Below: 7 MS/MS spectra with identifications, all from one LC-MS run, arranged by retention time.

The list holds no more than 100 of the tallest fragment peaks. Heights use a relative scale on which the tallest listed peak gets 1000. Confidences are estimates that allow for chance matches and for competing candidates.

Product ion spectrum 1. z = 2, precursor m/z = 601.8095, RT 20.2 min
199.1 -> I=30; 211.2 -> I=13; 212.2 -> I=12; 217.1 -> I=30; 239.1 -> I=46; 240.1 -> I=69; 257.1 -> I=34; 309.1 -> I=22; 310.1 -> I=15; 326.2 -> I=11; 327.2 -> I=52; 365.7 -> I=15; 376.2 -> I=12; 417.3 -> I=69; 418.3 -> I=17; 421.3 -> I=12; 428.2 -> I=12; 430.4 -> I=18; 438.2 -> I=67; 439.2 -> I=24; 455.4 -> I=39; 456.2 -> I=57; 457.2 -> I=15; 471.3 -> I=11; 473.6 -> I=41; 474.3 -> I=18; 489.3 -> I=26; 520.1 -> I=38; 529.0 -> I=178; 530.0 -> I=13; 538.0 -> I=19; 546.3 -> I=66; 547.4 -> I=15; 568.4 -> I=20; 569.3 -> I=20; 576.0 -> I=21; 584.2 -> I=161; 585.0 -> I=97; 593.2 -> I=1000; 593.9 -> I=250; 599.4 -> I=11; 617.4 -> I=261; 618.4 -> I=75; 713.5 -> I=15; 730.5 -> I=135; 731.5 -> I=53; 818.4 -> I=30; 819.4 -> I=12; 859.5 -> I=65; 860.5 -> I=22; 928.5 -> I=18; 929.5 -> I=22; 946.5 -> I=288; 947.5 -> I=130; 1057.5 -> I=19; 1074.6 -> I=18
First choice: QQSEIAENRK, confident, 99%
Chemical formula: C48H83N17O19
Matched intensity: 70%
Annotation:
m/z 239.1: b2-H2O
m/z 240.1: b2-NH3
m/z 257.1: b2
m/z 309.1: y5++
m/z 327.2: b3-NH3
m/z 417.3: y3
m/z 418.3: y3 isotope
m/z 456.2: b4-NH3
m/z 457.2: b4-NH3 isotope
m/z 529.0: b9++ or y9-H2O++
m/z 546.3: y4
m/z 547.4: y4 isotope
m/z 568.4: b5-H2O
m/z 593.2: precursor-H2O++
m/z 617.4: y5
m/z 618.4: y5 isotope
m/z 730.5: y6
m/z 731.5: y6 isotope
m/z 859.5: y7
m/z 860.5: y7 isotope
m/z 929.5: y8-NH3
m/z 946.5: y8
m/z 947.5: y8 isotope

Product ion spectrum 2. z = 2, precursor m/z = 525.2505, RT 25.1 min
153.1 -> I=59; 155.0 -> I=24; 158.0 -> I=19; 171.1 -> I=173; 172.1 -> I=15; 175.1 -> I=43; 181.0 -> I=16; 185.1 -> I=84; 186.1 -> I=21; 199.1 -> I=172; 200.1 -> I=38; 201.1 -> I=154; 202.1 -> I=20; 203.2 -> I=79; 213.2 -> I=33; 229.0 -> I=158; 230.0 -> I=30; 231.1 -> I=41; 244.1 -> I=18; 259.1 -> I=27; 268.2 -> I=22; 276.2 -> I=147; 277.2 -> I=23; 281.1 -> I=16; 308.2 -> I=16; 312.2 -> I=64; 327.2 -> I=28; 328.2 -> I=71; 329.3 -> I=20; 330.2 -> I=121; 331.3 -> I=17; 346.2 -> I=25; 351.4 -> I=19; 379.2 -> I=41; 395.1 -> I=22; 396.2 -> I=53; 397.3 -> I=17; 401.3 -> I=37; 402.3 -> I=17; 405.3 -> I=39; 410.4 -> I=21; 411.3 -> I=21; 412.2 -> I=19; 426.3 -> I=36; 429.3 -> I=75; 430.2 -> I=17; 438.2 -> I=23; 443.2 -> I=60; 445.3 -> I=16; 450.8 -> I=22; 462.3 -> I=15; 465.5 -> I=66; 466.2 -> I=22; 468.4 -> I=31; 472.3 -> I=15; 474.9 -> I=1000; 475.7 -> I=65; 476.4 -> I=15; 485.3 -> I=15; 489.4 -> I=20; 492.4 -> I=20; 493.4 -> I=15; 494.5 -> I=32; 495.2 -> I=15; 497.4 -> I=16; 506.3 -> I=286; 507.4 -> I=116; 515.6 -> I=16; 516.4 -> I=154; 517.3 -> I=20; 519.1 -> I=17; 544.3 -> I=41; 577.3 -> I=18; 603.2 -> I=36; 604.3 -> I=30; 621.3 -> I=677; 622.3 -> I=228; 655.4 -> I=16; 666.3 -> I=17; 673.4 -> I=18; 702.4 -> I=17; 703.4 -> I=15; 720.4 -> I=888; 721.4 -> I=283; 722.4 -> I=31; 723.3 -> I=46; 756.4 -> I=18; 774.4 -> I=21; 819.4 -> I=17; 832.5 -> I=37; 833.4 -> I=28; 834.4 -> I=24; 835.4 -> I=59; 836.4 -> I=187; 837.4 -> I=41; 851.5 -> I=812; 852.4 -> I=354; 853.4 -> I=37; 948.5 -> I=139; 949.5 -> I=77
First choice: TPMVDTETR, confident, 99%
Chemical formula: C42H72N12O17S
Matched intensity: 69%
Annotation:
m/z 171.1: a2
m/z 175.1: y1
m/z 199.1: b2
m/z 276.2: y2
m/z 312.2: b3-H2O
m/z 330.2: b3
m/z 405.3: y3
m/z 429.3: b4
m/z 430.2: b4 isotope
m/z 474.9: y8++
m/z 506.3: y4
m/z 507.4: y4 isotope
m/z 516.4: precursor-H2O++
m/z 544.3: b5
m/z 621.3: y5
m/z 622.3: y5 isotope
m/z 720.4: y6
m/z 721.4: y6 isotope
m/z 774.4: b7
m/z 851.5: y7
m/z 852.4: y7 isotope
m/z 948.5: y8
m/z 949.5: y8 isotope

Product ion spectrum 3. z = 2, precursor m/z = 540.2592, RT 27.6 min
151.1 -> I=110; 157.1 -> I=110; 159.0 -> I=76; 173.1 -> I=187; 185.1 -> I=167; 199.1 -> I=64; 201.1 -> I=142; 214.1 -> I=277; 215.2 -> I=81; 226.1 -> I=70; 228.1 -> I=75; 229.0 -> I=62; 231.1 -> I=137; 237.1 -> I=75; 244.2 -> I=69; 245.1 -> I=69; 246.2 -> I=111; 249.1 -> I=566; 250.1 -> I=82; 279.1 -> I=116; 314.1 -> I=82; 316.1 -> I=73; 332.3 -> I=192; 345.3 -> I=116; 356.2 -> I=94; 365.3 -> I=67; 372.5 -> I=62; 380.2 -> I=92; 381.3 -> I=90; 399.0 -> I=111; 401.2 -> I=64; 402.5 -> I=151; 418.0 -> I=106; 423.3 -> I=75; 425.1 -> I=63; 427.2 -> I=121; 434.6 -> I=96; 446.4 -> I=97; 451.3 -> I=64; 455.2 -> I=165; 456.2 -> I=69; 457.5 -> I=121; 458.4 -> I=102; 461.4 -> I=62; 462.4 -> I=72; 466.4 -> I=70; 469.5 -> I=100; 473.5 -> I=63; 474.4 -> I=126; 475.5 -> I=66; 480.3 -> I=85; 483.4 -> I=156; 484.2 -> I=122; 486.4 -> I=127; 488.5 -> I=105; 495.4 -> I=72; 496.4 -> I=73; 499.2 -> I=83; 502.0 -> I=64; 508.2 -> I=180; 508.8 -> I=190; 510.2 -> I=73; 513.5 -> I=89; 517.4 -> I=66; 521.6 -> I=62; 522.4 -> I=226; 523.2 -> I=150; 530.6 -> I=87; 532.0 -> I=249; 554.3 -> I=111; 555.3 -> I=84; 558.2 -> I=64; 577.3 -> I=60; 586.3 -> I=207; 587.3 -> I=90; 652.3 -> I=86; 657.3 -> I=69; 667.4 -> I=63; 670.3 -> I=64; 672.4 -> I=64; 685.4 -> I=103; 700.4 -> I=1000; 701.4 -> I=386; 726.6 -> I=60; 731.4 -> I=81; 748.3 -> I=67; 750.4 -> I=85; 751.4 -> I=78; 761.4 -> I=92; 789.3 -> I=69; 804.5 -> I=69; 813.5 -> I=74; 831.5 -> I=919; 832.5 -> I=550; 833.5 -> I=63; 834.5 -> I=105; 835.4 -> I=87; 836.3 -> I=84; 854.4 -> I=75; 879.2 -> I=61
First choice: TM(ox)MPEEVVK, confident, 98%
Chemical formula: C45H78N10O16S2
Matched intensity: 33%
Annotation:
m/z 231.1: b2-H2O
m/z 246.2: y2
m/z 249.1: b2
m/z 345.3: y3
m/z 380.2: b3
m/z 474.4: y4
m/z 700.4: y6
m/z 701.4: y6 isotope
m/z 813.5: y7-H2O
m/z 831.5: y7
m/z 832.5: y7 isotope
m/z 834.5: b7

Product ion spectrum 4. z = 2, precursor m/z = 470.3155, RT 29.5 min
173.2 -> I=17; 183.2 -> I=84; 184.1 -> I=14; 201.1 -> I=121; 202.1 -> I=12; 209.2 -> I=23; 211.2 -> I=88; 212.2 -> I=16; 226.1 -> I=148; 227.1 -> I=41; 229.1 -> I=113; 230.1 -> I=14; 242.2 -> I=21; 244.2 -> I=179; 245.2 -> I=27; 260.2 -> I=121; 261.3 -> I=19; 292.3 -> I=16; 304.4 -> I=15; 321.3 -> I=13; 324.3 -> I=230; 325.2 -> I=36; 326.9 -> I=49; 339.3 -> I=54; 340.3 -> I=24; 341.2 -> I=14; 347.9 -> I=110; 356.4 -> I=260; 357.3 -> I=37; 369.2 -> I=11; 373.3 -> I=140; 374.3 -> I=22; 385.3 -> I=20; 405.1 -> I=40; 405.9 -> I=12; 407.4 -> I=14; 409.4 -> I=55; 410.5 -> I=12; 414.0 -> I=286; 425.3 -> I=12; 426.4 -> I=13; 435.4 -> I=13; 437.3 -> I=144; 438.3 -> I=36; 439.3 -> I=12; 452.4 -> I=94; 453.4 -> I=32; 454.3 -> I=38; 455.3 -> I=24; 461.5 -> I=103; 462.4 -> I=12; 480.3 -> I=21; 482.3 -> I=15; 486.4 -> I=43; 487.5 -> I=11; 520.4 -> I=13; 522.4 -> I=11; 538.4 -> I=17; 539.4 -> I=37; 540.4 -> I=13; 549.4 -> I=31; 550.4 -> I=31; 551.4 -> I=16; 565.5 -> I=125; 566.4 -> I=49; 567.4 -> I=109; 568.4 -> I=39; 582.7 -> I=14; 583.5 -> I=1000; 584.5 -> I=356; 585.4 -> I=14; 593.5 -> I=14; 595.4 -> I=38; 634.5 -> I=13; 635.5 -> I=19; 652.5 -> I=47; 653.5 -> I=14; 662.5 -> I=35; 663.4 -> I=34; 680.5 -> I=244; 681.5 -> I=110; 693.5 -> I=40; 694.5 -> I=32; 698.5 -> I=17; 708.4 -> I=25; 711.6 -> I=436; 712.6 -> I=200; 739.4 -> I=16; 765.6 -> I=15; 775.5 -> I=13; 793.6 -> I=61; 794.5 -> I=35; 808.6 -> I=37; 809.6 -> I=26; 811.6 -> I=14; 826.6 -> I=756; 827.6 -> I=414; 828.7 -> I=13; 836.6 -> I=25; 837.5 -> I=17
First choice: IDKPILLK, confident, 99%
Chemical formula: C45H82N10O11
Matched intensity: 74%
Annotation:
m/z 201.1: a2
m/z 211.2: b2-H2O
m/z 229.1: b2
m/z 260.2: y2
m/z 339.3: b3-H2O
m/z 356.4: y6++
m/z 357.3: b3
m/z 373.3: y3
m/z 374.3: y3 isotope
m/z 414.0: y7++
m/z 437.3: b4-NH3
m/z 438.3: b4-NH3 isotope
m/z 454.3: b4
m/z 461.5: precursor-H2O++
m/z 486.4: y4
m/z 487.5: y4 isotope
m/z 539.4: a5
m/z 549.4: b5-H2O
m/z 550.4: b5-NH3
m/z 565.5: y5-H2O
m/z 567.4: b5
m/z 568.4: b5 isotope
m/z 583.5: y5
m/z 584.5: y5 isotope
m/z 652.5: a6
m/z 662.5: b6-H2O
m/z 680.5: b6
m/z 681.5: b6 isotope
m/z 693.5: y6-H2O
m/z 711.6: y6
m/z 712.6: y6 isotope
m/z 793.6: b7
m/z 794.5: b7 isotope
m/z 808.6: y7-H2O
m/z 826.6: y7
m/z 827.6: y7 isotope

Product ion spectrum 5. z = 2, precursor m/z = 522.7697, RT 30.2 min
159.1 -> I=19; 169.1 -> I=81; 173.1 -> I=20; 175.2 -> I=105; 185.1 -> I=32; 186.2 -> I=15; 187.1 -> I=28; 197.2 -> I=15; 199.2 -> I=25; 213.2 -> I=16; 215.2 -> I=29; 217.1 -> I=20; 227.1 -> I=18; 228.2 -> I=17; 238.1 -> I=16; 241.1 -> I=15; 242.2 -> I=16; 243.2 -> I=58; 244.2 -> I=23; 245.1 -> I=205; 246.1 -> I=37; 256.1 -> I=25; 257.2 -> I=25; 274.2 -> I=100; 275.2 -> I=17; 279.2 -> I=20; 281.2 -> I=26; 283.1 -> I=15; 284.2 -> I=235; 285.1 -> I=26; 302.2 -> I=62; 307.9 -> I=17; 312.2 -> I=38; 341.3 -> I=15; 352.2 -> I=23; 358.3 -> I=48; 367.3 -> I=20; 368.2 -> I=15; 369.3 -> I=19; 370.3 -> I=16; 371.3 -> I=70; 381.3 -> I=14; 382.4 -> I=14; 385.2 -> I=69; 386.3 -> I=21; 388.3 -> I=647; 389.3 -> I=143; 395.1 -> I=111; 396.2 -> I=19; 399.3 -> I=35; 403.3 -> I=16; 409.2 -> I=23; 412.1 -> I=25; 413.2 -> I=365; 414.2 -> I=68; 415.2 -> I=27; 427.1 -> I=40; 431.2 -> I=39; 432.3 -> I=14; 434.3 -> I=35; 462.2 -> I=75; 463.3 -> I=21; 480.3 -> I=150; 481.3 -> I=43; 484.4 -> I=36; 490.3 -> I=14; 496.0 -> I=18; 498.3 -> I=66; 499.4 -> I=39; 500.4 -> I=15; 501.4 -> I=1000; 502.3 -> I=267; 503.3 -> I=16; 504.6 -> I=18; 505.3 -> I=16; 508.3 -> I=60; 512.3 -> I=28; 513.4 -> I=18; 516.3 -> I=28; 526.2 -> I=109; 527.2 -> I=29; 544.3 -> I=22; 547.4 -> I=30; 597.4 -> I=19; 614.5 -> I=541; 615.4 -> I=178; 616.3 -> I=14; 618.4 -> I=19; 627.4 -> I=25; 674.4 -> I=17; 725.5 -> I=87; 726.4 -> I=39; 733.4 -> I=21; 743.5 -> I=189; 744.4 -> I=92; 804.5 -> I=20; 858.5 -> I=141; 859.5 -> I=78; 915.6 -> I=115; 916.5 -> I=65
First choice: EGDELINVR, confident, 99%
Chemical formula: C43H73N13O17
Matched intensity: 69%
Annotation:
m/z 169.1: b2-H2O
m/z 175.2: y1
m/z 187.1: b2
m/z 274.2: y2
m/z 284.2: b3-H2O
m/z 302.2: b3
m/z 371.3: y3-NH3
m/z 388.3: y3
m/z 389.3: y3 isotope
m/z 413.2: b4-H2O
m/z 414.2: b4-H2O isotope
m/z 431.2: b4
m/z 432.3: b4 isotope
m/z 484.4: y4-NH3
m/z 501.4: y4
m/z 502.3: y4 isotope
m/z 516.3: a5
m/z 526.2: b5-H2O
m/z 527.2: b5-H2O isotope
m/z 544.3: b5
m/z 614.5: y5
m/z 615.4: y5 isotope
m/z 725.5: y6-H2O
m/z 743.5: y6
m/z 744.4: y6 isotope
m/z 858.5: y7
m/z 859.5: y7 isotope
m/z 915.6: y8
m/z 916.5: y8 isotope

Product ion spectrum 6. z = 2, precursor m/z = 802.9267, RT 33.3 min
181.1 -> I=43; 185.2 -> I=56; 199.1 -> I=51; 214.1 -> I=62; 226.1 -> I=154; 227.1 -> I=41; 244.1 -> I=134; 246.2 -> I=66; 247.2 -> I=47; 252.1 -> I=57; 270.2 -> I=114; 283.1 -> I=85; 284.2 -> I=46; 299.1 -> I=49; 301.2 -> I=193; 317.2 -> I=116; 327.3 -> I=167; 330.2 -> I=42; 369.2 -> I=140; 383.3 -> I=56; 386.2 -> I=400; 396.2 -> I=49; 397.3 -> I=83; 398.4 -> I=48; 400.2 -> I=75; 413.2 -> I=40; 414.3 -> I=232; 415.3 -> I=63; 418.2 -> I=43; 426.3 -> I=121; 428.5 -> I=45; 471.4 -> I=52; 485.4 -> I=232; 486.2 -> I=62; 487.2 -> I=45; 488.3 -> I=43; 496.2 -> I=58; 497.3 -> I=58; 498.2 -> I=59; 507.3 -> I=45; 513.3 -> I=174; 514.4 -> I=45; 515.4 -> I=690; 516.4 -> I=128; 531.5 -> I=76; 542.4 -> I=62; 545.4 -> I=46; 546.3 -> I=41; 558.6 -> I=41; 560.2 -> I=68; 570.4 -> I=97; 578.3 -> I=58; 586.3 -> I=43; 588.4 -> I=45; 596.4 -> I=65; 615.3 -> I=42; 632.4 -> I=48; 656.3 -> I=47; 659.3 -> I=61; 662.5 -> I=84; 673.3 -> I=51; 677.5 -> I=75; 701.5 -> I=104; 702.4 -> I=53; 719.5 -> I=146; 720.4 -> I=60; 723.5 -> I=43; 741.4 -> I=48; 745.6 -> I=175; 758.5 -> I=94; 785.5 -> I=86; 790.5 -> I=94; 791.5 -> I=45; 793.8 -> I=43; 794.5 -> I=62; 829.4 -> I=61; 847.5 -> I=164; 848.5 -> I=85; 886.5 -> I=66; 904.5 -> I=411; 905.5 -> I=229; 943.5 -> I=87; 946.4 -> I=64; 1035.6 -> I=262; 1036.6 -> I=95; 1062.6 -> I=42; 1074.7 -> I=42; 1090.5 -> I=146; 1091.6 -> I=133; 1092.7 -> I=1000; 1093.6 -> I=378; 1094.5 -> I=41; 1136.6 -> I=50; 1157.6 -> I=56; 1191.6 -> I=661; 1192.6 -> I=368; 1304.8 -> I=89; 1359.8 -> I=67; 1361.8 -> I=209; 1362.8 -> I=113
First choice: DKGIVGMGGAGFPTAVK, confident, 99%
Chemical formula: C71H117N19O21S
Matched intensity: 73%
Annotation:
m/z 226.1: b2-H2O
m/z 244.1: b2
m/z 246.2: y2
m/z 283.1: b3-H2O
m/z 301.2: b3
m/z 317.2: y3
m/z 386.2: a4
m/z 396.2: b4-H2O
m/z 397.3: b4-NH3
m/z 414.3: b4
m/z 415.3: b4 isotope
m/z 418.2: y4
m/z 485.4: a5
m/z 497.3: y5-H2O
m/z 513.3: b5
m/z 514.4: b5 isotope
m/z 515.4: y5
m/z 516.4: y5 isotope
m/z 542.4: a6
m/z 570.4: b6
m/z 596.4: y13++
m/z 662.5: y6
m/z 673.3: a7
m/z 701.5: b7 or y7-H2O
m/z 719.5: y7
m/z 720.4: y7 isotope
m/z 741.4: b8-NH3
m/z 745.6: y16++
m/z 758.5: b8
m/z 790.5: y8
m/z 791.5: y8 isotope
m/z 847.5: y9
m/z 848.5: y9 isotope
m/z 904.5: y10
m/z 905.5: y10 isotope
m/z 943.5: b11
m/z 1035.6: y11
m/z 1036.6: y11 isotope
m/z 1062.6: a12
m/z 1074.7: y12-H2O
m/z 1090.5: b12
m/z 1092.7: y12
m/z 1093.6: y12 isotope
m/z 1191.6: y13
m/z 1192.6: y13 isotope
m/z 1304.8: y14
m/z 1359.8: b15
m/z 1361.8: y15
m/z 1362.8: y15 isotope

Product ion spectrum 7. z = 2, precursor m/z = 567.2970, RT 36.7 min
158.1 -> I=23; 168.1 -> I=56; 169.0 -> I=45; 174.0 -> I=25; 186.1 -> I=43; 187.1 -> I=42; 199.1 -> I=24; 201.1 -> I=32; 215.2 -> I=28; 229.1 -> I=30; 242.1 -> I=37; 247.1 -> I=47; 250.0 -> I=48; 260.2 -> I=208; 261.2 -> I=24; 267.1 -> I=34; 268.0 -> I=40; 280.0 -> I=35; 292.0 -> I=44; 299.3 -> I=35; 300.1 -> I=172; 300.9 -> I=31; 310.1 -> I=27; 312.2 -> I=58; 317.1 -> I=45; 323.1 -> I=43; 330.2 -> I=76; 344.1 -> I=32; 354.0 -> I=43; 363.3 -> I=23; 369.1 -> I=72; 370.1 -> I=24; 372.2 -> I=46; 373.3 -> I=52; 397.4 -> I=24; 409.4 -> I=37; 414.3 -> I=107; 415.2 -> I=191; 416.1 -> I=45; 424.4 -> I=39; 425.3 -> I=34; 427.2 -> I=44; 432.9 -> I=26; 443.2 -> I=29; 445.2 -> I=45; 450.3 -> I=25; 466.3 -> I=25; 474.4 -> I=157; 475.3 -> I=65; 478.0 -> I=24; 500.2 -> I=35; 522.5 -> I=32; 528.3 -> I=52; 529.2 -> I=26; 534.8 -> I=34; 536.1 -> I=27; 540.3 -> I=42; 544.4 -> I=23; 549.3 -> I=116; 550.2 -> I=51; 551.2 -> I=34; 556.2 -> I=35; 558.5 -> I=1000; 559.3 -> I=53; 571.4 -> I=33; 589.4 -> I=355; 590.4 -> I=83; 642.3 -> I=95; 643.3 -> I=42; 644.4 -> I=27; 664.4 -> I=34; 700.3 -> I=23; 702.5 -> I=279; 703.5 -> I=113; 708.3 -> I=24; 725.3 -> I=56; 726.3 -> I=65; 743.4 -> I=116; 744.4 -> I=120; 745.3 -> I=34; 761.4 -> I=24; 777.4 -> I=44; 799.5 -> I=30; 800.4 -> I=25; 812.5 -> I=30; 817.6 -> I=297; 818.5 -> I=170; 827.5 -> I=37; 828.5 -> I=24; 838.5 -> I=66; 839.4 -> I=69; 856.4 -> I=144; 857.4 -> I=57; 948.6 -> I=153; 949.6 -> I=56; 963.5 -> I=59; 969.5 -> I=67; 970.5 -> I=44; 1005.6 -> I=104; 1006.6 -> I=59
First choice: QGMDLDTILK, confident, 99%
Chemical formula: C48H84N12O17S
Matched intensity: 64%
Annotation:
m/z 158.1: a2
m/z 168.1: b2-H2O
m/z 186.1: b2
m/z 260.2: y2
m/z 299.3: b3-H2O
m/z 300.1: b3-NH3
m/z 317.1: b3
m/z 373.3: y3
m/z 414.3: b4-H2O
m/z 415.2: b4-NH3
m/z 416.1: b4-NH3 isotope
m/z 474.4: y4
m/z 475.3: y4 isotope
m/z 528.3: b5-NH3
m/z 558.5: precursor-H2O++
m/z 571.4: y5-H2O
m/z 589.4: y5
m/z 590.4: y5 isotope
m/z 642.3: b6-H2O
m/z 702.5: y6
m/z 703.5: y6 isotope
m/z 743.4: b7-H2O
m/z 744.4: b7-NH3
m/z 745.3: b7-NH3 isotope
m/z 761.4: b7
m/z 799.5: y7-H2O
m/z 817.6: y7
m/z 818.5: y7 isotope
m/z 856.4: b8-H2O
m/z 948.6: y8
m/z 949.6: y8 isotope
m/z 969.5: b9-H2O
m/z 1005.6: y9
m/z 1006.6: y9 isotope

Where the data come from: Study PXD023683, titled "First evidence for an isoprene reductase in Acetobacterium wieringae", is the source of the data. Recorded for this sample: organism: enrichment culture (Acetobacterium wieringae and Comamonas sp.); material: cells; medium: H2/bicarbonate minimal medium; treatment: isoprene; time: 10 days. Proteins were proteolysed with trypsin. Fragmentation by HCD; spectra measured on Orbitrap Fusion Lumos. Expect fragment mass errors of up to 0.5 m/z.